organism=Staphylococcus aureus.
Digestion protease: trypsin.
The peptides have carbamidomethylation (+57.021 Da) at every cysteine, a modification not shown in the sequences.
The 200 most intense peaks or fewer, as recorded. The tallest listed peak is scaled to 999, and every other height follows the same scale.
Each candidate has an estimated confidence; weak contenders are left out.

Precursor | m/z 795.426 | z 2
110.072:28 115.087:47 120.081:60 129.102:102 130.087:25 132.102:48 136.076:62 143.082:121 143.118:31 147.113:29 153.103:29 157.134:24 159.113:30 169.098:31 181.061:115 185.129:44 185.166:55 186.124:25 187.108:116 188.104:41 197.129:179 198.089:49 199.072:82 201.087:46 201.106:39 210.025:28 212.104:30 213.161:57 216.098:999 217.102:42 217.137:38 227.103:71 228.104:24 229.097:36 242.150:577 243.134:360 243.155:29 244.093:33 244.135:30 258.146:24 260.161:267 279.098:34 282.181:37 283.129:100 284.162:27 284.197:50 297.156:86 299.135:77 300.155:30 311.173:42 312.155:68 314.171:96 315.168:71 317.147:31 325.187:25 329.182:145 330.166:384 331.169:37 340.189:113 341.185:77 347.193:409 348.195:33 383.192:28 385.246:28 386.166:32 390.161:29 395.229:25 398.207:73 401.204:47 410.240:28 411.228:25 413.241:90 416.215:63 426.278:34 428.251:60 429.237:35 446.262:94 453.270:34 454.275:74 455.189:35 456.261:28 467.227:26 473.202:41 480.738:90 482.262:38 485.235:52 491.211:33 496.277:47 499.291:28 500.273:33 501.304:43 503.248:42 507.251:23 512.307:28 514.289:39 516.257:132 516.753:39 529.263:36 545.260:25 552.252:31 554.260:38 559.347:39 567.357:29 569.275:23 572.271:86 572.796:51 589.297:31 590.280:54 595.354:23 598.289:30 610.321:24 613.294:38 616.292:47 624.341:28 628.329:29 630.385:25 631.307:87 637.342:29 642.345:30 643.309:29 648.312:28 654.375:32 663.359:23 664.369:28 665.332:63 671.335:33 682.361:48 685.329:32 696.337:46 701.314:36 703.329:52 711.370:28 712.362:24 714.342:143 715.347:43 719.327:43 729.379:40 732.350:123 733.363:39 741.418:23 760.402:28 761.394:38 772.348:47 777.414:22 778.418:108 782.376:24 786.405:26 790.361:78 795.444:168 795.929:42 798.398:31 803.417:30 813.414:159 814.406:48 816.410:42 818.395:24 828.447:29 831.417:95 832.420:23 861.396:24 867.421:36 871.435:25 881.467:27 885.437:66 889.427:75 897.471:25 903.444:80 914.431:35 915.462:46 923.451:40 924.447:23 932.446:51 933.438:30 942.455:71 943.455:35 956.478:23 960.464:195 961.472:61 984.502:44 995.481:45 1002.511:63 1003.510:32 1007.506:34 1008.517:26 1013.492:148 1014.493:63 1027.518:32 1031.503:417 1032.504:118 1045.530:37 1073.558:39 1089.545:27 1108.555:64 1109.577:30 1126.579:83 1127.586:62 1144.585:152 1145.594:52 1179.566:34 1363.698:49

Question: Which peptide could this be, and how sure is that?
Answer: AAVSSSQTVEALVSQL (confidence 99%)

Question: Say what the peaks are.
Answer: a(2)+ at 115.087, y(1)+ at 132.102, b(2)+ at 143.082, internal AL-CO at 157.134, internal VS-CO at 159.113, internal VS-H2O at 169.098, internal AL at 185.129, internal LV-CO at 185.166, internal VS at 187.108, internal SQ-CO at 188.104, internal SQ-H2O at 198.089, internal EA at 201.087, internal LV at 213.161, internal SQ at 216.098, internal SQ isotope at 217.102, b(3)+ at 242.150, y(2)-NH3+ at 243.134, b(3)+ isotope at 243.155, y(2)-NH3+ isotope at 244.135, internal AVS at 258.146, y(2)+ at 260.161, internal ALV at 284.197, internal VSQ-H2O at 297.156, internal SQT-H2O at 299.135, internal VEA at 300.155, b(4)-H2O+ at 311.173, internal EAL at 314.171, internal VSQ at 315.168, internal SQT at 317.147, b(4)+ at 329.182, y(3)-NH3+ at 330.166, y(3)-NH3+ isotope at 331.169, y(3)+ at 347.193, y(3)+ isotope at 348.195, internal SSSQ at 390.161, b(5)-H2O+ at 398.207, internal TVEA at 401.204, internal VEAL at 413.241, b(5)+ at 416.215, y(4)-H2O+ at 428.251, y(4)-NH3+ at 429.237, y(4)+ at 446.262, b(6)-H2O+ at 485.235, b(6)+ at 503.248, y(5)+ at 559.347, b(7)-H2O+ at 613.294, y(6)+ at 630.385, b(7)+ at 631.307, b(8)-H2O+ at 714.342, b(8)-H2O+ isotope at 715.347, b(8)+ at 732.350, y(7)-H2O+ at 741.418, b(9)-H2O+ at 813.414, b(9)+ at 831.417, b(9)+ isotope at 832.420, b(10)-H2O+ at 942.455, b(10)-H2O+ isotope at 943.455, b(10)+ at 960.464, b(10)+ isotope at 961.472, a(11)+ at 1003.510, b(11)-H2O+ at 1013.492, b(11)-H2O+ isotope at 1014.493, b(11)+ at 1031.503, b(11)+ isotope at 1032.504, b(12)-H2O+ at 1126.579, b(12)-H2O+ isotope at 1127.586, b(12)+ at 1144.585, b(12)+ isotope at 1145.594

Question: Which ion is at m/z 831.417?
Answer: Ion: b(9)+. m/z: 831.417. Corresponds to the first 9 residues (AAVSSSQTV), charge 1+.

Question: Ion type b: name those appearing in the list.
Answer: b2, b3, b4, b5, b6, b7, b8, b9, b10, b11 and b12.

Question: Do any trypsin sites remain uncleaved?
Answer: No site was missed.

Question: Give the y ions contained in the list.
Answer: y1, y2, y3, y4, y5 and y6.